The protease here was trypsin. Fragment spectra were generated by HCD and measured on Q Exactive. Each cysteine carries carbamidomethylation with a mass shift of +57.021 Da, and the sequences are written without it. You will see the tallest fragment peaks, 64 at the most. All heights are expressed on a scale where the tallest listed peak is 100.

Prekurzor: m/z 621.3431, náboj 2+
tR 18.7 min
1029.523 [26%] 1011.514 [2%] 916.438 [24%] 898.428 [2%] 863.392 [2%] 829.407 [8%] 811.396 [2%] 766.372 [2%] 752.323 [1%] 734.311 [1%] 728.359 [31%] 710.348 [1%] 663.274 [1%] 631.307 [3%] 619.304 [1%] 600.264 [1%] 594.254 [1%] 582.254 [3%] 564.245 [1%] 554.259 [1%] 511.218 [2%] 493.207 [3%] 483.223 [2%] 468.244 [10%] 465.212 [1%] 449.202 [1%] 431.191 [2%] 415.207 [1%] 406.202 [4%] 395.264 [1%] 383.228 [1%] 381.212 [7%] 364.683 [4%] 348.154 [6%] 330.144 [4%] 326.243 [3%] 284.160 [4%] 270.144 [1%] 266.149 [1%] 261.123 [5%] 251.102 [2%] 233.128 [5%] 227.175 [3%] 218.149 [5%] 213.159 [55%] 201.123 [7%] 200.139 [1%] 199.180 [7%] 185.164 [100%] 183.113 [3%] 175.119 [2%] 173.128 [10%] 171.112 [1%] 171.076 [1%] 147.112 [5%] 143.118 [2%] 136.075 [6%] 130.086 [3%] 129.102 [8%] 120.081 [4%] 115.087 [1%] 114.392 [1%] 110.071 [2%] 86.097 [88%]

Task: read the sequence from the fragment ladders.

With m/z 621.3431 and charge 2+, the precursor has a neutral mass of 1240.672 Da.

The y ladder begins at 19.018 (water plus a proton) and is read from the C-terminus:
y1 147.112: +128.094 = K
y2 218.149: +71.037 = A
y3 381.212: +163.063 = Y
y4 468.244: +87.032 = S
y5 631.307: +163.063 = Y
y6 728.359: +97.052 = P
y7 829.407: +101.048 = T
y8 916.438: +87.031 = S
y9 1029.523: +113.085 = L/I
From the final y ion to the full peptide (MH+): 212.16 = a gap (could be L/I + V, in either order)

b series, read from the N-terminus, starting from a proton (1.007):
b2 213.159: +212.152 = a gap (could be L/I + V, in either order)
b3 326.243: +113.084 = L/I

These steps get as far as [212.152 Da]LSTPYSYAK, leaving the gaps open. L = Leu or Ile.

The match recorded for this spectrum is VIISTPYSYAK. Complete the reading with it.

- VI: calculated 212.152, observed 212.152
Calculated mass 1240.670 Da; observed 1240.672 Da.

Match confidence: 0.99
Ions assigned: {"185.164": "a2", "86.097": "imm L/I", "213.159": "b2", "728.359": "y6", "1029.523": "y9", "916.438": "y8", "468.244": "y4", "829.407": "y7", "129.102": "y1-H2O", "201.123": "y2-NH3", "381.212": "y3", "199.180": "II-CO internal", "348.154": "PYS internal", "136.075": "imm Y", "147.112": "y1", "233.128": "PY-CO internal", "218.149": "y2", "261.123": "PY internal", "406.202": "y7-H2O²⁺", "364.683": "y6²⁺", "330.144": "PYS-H2O internal", "631.307": "y5", "582.254": "PYSYA internal", "227.175": "II internal", "326.243": "b3", "130.086": "y1-NH3", "511.218": "PYSY internal", "811.396": "y7-H2O", "898.428": "y8-H2O", "251.102": "YS internal", "1011.514": "y9-H2O", "200.139": "y2-H2O", "710.348": "y6-H2O", "449.202": "STPY internal", "415.207": "y7²⁺", "395.264": "b4-H2O"}